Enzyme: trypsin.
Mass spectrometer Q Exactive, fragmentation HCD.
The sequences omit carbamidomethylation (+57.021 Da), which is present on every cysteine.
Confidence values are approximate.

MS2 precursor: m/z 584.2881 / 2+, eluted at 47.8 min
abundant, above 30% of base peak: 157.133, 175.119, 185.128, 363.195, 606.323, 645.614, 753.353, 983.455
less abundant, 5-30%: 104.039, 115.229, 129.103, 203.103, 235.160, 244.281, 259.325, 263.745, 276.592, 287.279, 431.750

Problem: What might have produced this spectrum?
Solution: AITEM(ox)SGVTSR (confidence 0.99)

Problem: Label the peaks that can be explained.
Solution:
a2	157.133
y7	753.353
y6	606.323
y9	983.455
b2	185.128
y1	175.119
y3	363.195

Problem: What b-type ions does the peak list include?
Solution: b2.

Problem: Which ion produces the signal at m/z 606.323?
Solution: m/z 606.323 = y6; the last 6 residues (SGVTSR), charge 1+.